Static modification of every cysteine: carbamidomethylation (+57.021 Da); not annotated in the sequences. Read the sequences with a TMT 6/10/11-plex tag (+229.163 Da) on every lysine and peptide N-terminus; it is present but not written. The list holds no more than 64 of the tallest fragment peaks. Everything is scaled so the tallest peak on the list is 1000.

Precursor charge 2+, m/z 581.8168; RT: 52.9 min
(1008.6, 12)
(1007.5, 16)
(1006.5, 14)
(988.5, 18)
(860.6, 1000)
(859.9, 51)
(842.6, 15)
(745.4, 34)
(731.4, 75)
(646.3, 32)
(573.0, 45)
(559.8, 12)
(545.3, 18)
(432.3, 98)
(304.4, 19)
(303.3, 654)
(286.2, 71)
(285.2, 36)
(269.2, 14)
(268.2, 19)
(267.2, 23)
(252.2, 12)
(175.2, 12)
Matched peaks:
860.6,b6
303.3,y2
432.3,b2
731.4,y6
286.2,y2-NH3
573.0,precursor-H2O^2+
285.2,y2-H2O
745.4,b5
646.3,b4
545.3,b3
988.5,b7
175.2,y1
Match: SDLTVDQR
Chance of being right: 99%
Molecular formula: C45[13C]4H84N13[15N]O18
Theoretical neutral mass: 1161.6193 Da
Explained intensity: 91%
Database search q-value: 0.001
Source protein: Malic enzyme (PAPYR_8487, A0ABQ8UD51)
Taxon: Paratrimastix pyriformis
Neutral mass: 1161.619 Da
Order not shown by the fragments: S1-D2

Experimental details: The sample is from Paratrimastix pyriformis. Sample conditions: material: cells; tmt channels: differential centrifugation subcellular fractions (LOPIT). Enzymatic digestion was performed using trypsin. Measured on Orbitrap Fusion (CID). MS2 resolution: low (0.5 m/z tolerance).